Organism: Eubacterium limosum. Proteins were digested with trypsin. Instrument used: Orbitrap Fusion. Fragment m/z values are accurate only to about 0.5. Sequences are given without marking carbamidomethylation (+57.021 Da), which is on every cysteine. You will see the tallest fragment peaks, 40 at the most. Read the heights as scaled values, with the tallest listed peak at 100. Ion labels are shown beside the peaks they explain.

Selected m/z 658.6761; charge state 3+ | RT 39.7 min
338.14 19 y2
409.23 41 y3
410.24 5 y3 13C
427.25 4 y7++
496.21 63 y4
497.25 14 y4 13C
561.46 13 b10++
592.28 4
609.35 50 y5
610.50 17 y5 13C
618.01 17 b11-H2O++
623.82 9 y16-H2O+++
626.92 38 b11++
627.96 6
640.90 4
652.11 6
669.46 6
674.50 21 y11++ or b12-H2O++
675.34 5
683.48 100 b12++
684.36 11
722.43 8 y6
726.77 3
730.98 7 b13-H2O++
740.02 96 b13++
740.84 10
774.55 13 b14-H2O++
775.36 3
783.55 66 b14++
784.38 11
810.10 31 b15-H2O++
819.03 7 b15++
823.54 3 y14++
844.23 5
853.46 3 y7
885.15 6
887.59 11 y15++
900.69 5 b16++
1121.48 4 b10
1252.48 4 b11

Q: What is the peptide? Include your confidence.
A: SIQAQVHDLEMLISAYR, firm

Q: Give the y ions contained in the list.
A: y2, y3, y4, y5, y6, y7, y14 and y15.

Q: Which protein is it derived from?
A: Fructose-1,6-bisphosphatase class 3 (fbp, A0AAC9W1U4), residues 637 to 653.

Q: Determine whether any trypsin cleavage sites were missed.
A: Count: 0.